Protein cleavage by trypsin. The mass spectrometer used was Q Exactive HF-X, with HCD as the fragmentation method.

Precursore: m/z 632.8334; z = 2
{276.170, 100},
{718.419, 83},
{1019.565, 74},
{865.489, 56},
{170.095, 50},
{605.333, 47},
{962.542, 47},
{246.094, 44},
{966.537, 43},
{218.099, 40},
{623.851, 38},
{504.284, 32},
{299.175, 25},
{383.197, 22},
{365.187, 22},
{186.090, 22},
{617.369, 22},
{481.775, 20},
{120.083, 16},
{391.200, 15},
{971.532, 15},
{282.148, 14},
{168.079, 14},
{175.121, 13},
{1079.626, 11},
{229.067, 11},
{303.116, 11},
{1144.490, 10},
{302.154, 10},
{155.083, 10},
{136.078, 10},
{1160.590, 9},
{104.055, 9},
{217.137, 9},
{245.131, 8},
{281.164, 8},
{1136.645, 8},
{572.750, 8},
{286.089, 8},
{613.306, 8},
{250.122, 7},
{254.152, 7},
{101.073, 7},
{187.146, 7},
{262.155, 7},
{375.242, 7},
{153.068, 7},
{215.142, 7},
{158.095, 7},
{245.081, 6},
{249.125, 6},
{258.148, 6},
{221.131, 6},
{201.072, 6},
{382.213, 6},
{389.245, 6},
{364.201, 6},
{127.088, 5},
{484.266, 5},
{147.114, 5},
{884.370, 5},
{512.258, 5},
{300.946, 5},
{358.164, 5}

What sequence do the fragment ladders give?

For the precursor at m/z 632.8334 in charge state 2+, the neutral mass is 1263.652 Da.

The y ions, taken from the C-terminus, build up from water plus a proton (19.018):
y1 175.121: +156.103 = R
y2 262.155: +87.034 = S
y3 375.242: +113.087 = L/I
y4 504.284: +129.042 = E
y5 605.333: +101.049 = T
y6 718.419: +113.086 = L/I
y7 865.489: +147.070 = F
y8 962.542: +97.053 = P
y9 1019.565: +57.023 = G
From the last y ion to the intact peptide (MH+): 245.09 = possibly M + N (order not shown)

From the N-terminus, the b series, with one proton (1.007) as its origin:
b2 246.094: +245.087 = possibly M + N (order not shown)
b3 303.116: +57.022 = G

Together the steps give [245.087 Da]GPFLTELSR, with each open stretch written as its mass. L = Leu or Ile.

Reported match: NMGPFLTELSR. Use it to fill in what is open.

245.087: NM, 245.083 by calculation
Calculated mass 1263.628 Da; observed 1263.652 Da.

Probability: 90%
Labelled peaks:
104.055  immonium M
120.083  immonium F
127.088  internal GP-CO
155.083  internal GP
158.095  y1-NH3
175.121  y1
187.146  internal LT-CO
215.142  internal LT
218.099  a2
229.067  b2-NH3
245.131  y2-NH3
246.094  b2
262.155  y2
286.089  b3-NH3
302.154  internal GPF
303.116  b3
375.242  y3
481.775  y8(2+)
504.284  y4
605.333  y5
718.419  y6
865.489  y7
962.542  y8
1019.565  y9